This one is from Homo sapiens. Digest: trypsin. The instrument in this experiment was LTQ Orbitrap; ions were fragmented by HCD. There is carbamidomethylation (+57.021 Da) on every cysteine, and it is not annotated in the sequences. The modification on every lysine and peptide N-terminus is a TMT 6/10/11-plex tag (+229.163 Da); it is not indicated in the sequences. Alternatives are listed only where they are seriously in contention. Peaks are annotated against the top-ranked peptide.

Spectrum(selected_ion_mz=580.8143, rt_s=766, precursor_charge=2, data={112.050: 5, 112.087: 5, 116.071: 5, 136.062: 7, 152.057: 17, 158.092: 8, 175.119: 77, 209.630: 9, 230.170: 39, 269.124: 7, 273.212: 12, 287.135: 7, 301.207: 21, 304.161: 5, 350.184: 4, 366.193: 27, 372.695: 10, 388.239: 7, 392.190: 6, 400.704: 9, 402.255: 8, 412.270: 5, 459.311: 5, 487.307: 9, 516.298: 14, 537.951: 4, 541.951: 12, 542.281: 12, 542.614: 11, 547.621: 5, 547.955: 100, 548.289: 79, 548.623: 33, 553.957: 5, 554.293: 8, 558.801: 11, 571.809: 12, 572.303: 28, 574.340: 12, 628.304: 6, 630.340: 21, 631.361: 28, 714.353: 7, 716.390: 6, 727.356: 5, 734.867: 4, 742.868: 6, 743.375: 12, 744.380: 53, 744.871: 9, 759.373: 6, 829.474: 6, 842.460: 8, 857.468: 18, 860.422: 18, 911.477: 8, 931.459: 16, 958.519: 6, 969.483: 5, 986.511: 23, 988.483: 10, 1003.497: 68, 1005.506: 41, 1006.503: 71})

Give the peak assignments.
175.119  y1
304.161  y2
759.373  y6
860.422  y7
301.207  b1
402.255  b2
516.298  b3
630.340  b4
744.380  b5
857.468  b6
986.511  b7
158.092  y1-NH3
287.135  y2-NH3
628.304  y5-NH3
727.356  b5-NH3
969.483  b7-NH3
273.212  a1
716.390  a5
829.474  a6
958.519  a7
571.809  precursor-H2O++
572.303  precursor-NH3++
112.087  imm R-NH3
230.170  tag ion

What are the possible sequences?
ATNNNLER [0.99]

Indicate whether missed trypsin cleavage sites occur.
Zero.

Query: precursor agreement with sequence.
The error is -0.7 ppm relative to the theoretical m/z of 580.8147.

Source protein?
Ubiquitin carboxyl-terminal hydrolase 13 (USP13, Q92995), residues 752 to 759.

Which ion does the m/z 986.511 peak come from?
The ion b7 gives the peak at m/z 986.511; it corresponds to the first 7 residues (ATNNNLE), charge 1+.